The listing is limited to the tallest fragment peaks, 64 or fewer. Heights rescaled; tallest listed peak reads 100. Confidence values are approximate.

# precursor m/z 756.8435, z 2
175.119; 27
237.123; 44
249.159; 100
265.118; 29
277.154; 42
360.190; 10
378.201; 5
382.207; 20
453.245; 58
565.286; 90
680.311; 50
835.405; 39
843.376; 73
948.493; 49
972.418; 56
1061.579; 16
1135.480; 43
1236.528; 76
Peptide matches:
1) LYTYEYN[+0.9840]GFWR - 0.99
Modifications: deamidation on N7
Chemical formula: C74H93N15O20
Theoretical neutral mass: 1511.6721 Da
Matched intensity: 78%
Cleavages seen: 7 of 10
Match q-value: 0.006
Order not fixed by the main ion series: L1-Y2, G8-W10
Fragment ions: 249.159 a2 | 565.286 y4 | 1236.528 y9 | 843.376 y6 | 972.418 y7 | 680.311 y5 | 237.123 YT-CO internal | 1135.480 y8 | 277.154 b2 | 265.118 YT internal | 175.119 y1 | 360.190 b3-H2O | 378.201 b3

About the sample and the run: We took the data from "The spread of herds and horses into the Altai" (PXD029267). Conditions of this sample: organism: Homo sapiens; material: dental calculus (ancient). The proteins had been digested by trypsin. Data were collected on Q Exactive HF.